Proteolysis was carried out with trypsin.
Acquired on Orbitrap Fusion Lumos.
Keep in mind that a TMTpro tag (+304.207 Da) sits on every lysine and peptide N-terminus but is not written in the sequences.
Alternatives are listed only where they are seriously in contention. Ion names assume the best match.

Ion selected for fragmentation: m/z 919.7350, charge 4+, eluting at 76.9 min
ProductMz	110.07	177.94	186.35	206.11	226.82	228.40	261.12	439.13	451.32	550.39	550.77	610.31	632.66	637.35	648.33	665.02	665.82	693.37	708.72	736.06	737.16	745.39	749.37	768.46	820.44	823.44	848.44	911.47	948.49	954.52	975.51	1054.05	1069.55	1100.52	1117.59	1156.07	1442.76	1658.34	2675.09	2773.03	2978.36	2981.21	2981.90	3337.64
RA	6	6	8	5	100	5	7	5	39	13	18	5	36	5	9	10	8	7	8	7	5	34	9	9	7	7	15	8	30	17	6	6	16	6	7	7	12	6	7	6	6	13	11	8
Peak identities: {"y1": 451.32, "y2": 550.39, "y3": 768.46, "y5": 954.52, "y6": 1069.55, "y9": 1442.76, "b3": 648.33, "b4": 749.37, "b5": 848.44, "b7": 1100.52, "b7^2": 550.77, "b11^2": 948.49, "b11^3": 632.66, "b12^3": 665.02, "b14^2": 1117.59, "b14^3": 745.39, "b9-H2O^2": 665.82, "int. PY": 261.12, "immonium H": 110.07}
Candidate peptides:
1) NNDTVHDFTKDPIQPYIDGEW(diox)VK, 90%
Formula: C147[13C]21H254N34[15N]6O51 | Error: +1.9 ppm | Bonds covered: 12 of 22